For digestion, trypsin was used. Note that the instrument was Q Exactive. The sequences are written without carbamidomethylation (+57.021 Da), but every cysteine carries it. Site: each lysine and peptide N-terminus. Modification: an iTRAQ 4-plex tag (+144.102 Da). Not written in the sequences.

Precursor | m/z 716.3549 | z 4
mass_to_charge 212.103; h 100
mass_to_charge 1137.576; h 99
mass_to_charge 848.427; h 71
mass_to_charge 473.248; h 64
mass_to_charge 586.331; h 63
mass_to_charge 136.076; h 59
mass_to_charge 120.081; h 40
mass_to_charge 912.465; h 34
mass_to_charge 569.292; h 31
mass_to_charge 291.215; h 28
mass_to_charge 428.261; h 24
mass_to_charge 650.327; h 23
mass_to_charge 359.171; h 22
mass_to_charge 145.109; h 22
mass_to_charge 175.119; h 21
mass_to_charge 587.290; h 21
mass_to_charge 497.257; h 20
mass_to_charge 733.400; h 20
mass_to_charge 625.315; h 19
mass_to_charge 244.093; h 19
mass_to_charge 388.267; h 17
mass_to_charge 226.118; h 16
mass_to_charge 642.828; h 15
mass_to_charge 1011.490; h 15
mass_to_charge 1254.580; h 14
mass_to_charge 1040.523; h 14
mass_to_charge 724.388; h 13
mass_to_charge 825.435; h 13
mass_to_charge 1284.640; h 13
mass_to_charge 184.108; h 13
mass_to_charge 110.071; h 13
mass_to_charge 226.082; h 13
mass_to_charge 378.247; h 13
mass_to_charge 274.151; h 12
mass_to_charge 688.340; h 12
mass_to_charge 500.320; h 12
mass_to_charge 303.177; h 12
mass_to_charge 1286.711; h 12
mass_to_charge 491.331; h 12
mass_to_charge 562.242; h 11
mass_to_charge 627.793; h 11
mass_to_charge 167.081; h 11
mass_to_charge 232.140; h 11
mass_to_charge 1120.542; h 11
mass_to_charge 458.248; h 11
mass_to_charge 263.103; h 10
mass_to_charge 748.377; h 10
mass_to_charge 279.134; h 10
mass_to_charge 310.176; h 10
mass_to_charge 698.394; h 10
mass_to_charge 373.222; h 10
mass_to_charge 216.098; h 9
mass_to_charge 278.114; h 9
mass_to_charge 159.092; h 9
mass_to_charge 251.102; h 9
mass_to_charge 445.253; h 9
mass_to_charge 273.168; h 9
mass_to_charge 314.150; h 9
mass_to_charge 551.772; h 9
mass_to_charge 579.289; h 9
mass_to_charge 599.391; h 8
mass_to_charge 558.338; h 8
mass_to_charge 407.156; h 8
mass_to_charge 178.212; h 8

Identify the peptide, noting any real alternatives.
EAQIFDYNEIPNFPQSTVQGHAGR (99%)

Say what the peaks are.
m/z 212.103: PN internal
m/z 1137.576: y11
m/z 848.427: b6
m/z 473.248: b3
m/z 586.331: b4
m/z 136.076: imm Y
m/z 120.081: imm F
m/z 912.465: y9
m/z 569.292: y11(2+)
m/z 359.171: PNF internal
m/z 145.109: cleaved tag
m/z 175.119: y1
m/z 497.257: y5
m/z 733.400: b5
m/z 625.315: y6
m/z 244.093: NE internal
m/z 226.118: PQ internal
m/z 642.828: y12(2+)
m/z 1011.490: b7
m/z 1254.580: b9
m/z 1040.523: y10
m/z 724.388: y7
m/z 825.435: y8
m/z 1284.640: y12
m/z 184.108: PN-28 internal
m/z 110.071: imm H
m/z 226.082: NE-18 internal
m/z 274.151: b1
m/z 303.177: y3
m/z 232.140: y2
m/z 1120.542: y11-17
m/z 263.103: FD internal
m/z 748.377: y14(2+)
m/z 216.098: QS internal
m/z 278.114: YN internal
m/z 445.253: a3
m/z 558.338: a4
m/z 407.156: YNE internal

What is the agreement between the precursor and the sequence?
The calculated m/z is 716.3536, so the error is +1.8 ppm.

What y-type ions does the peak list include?
y1, y2, y3, y5, y6, y7, y8, y9, y10, y11, y12 and y14.